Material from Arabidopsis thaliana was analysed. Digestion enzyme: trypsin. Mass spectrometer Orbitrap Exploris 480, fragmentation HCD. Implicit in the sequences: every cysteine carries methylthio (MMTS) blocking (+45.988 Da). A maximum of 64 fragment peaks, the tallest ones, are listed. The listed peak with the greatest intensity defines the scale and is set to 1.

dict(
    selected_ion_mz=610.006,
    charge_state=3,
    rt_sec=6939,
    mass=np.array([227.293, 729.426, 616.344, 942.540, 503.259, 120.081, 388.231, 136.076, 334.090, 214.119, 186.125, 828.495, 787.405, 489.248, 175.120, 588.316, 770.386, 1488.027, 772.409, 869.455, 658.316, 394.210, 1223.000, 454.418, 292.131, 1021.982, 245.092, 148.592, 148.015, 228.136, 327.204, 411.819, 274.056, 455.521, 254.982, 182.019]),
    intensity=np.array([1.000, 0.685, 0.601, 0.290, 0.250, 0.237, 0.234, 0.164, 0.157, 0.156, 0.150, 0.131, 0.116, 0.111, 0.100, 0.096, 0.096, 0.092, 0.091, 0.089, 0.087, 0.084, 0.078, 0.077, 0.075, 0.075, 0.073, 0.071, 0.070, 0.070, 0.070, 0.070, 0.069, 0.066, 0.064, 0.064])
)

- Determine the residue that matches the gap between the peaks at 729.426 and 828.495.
  The observed gap, 99.069, agrees with the residue mass of valine (V), 99.068.

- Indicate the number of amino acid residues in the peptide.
  Peptide length = 16 residues.

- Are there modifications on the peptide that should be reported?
  Nope.

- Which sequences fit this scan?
  FNLNVQAVNVLLDNVR
Confidence: confident, 99%

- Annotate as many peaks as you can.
  175.120	y1
388.231	y3
503.259	y4
616.344	y5
729.426	y6
828.495	y7
942.540	y8
489.248	b4
588.316	b5
245.092	b2-NH3
770.386	b7-NH3
869.455	b8-NH3
186.125	internal NV-CO
214.119	internal NV
228.136	internal NL
327.204	internal LNV
120.081	imm(F)

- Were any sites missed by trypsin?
  None present.

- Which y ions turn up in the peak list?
  y1, y3, y4, y5, y6, y7 and y8.

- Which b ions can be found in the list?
  b4 and b5.

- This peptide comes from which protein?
  Clathrin heavy chain 1 (CHC1, Q0WNJ6), residues 1089 to 1104 (not unique: other genes encoding it, 3).